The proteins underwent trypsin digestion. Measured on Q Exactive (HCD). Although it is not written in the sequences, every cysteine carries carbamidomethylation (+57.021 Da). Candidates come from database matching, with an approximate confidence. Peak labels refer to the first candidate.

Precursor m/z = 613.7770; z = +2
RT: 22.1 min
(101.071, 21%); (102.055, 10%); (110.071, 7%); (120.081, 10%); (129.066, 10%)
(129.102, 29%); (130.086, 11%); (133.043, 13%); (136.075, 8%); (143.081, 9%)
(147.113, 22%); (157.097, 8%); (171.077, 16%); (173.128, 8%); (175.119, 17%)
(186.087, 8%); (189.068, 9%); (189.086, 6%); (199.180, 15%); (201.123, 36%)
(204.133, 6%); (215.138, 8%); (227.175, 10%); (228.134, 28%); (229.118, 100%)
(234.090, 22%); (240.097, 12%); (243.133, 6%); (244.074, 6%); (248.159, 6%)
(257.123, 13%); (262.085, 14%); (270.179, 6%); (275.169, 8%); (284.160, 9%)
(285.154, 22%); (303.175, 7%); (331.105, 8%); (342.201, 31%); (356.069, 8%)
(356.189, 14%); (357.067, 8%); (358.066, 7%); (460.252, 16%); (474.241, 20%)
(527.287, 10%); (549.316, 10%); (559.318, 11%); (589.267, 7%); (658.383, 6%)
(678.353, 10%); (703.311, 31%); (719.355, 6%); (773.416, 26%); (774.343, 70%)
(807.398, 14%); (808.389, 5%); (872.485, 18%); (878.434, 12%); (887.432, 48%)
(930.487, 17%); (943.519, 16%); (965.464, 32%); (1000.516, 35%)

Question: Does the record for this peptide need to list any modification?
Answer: No reportable modification.

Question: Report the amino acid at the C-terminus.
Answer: R (arginine).

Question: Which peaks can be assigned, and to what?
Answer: 965.464 y8 | 234.090 a2 | 101.071 imm. Q | 175.119 y1 | 262.085 b2 | 807.398 y6 | 133.043 a1 | 878.434 y7 | 120.081 imm. F | 678.353 y5 | 549.316 y4 | 102.055 imm. E | 331.105 b3-H2O | 303.175 y2 | 244.074 b2-H2O

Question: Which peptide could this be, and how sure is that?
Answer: CTSAEEFVQR (confident)

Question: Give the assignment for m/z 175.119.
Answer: m/z 175.119, ion y1, the last residue (R), charge 1+.

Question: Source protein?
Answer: Pre-mRNA-splicing factor ATP-dependent RNA helicase DHX16 (DHX16, O60231), residues 37 to 46.